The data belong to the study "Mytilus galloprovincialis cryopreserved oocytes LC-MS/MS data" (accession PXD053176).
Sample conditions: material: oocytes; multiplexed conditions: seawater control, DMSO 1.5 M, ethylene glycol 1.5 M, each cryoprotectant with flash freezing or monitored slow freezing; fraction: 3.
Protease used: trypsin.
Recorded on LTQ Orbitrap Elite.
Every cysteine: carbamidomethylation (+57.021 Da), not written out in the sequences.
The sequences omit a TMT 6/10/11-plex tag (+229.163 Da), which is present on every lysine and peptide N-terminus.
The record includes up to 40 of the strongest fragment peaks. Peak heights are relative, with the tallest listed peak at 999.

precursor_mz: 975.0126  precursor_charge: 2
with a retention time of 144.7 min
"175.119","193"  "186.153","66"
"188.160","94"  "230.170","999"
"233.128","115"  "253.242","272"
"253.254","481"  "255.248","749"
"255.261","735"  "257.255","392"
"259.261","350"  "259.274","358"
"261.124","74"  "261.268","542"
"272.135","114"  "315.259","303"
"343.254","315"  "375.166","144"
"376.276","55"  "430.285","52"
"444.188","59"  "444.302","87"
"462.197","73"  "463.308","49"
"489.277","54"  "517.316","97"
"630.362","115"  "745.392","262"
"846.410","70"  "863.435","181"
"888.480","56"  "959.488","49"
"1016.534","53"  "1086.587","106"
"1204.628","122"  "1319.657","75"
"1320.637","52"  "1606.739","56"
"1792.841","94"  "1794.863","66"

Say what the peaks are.
y1 175.119
tag ion 230.170
y2-NH3 272.135
a1 315.259
b1 343.254
int(PYN) 375.166
b2 444.302
int(PYNS) 462.197
y4 489.277
b4 630.362
b5 745.392
y7-NH3 846.410
y7 863.435
y8-NH3 959.488
b8 1086.587
y10 1204.628
y11 1319.657

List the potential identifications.
LTADDLDLPYNSLNR
Match confidence: secure, 99%
Also possible: none close